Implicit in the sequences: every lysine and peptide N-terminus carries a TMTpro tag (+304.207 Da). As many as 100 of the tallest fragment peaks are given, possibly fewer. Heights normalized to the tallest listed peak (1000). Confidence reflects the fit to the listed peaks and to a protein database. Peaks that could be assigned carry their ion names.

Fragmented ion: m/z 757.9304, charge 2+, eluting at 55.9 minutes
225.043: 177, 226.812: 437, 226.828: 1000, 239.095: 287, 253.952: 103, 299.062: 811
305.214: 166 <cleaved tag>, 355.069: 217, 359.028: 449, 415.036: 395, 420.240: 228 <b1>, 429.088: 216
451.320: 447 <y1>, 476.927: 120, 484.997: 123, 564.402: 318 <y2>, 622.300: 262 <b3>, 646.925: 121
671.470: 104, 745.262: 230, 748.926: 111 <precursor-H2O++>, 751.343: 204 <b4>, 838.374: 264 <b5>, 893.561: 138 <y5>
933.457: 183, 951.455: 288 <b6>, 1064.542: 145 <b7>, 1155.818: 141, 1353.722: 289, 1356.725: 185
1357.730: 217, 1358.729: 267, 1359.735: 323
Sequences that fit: {"DSDESILK": "near certain, 99%"}
Theoretical neutral mass: 1513.8485 Da
Matched intensity: 29%
Backbone bonds with an ion: 6 of 7
From protein: Putative adenylate cyclase (cyaA10, Q6MJU7)
Position in protein: 304-311
Species: Bdellovibrio bacteriovorus
Measured neutral mass: 1513.846 Da
Stretches of unproven order: S2-D3

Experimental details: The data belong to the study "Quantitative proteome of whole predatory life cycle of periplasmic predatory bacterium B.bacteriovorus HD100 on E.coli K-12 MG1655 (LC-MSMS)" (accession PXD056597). Sampled organism(s): Bdellovibrio bacteriovorus HD100. Recorded for this sample: strain: HD100 and K-12 MG1655; material: cell pellet; genotype: wild type; medium: Ca/HEPES buffer. Proteolytic enzyme: trypsin. MS/MS acquired on Orbitrap Fusion Lumos.